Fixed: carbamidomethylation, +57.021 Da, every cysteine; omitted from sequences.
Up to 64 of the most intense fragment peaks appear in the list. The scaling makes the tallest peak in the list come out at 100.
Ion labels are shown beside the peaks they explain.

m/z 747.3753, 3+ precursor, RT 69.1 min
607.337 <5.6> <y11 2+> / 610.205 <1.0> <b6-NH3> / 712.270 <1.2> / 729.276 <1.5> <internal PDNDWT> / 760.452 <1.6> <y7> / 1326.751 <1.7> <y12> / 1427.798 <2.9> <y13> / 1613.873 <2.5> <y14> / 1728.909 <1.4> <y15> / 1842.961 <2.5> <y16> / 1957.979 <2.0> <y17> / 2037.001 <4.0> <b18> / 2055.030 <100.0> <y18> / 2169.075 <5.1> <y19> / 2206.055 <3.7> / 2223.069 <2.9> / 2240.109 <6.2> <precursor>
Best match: ANPDNDWTLPQDIVDKTIGK
Est. probability: 0.99
Lower-ranked matches: none in contention
Elemental formula: C98H154N26O34
Theoretical neutral mass: 2239.1121 Da
Precursor error: -3.6 ppm
Explained intensity: 95%
Precursor neutral mass: 2239.104 Da
Residues whose order the peaks leave open: P10-I13, V14-I18, G19-K20

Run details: Protein cleavage by trypsin.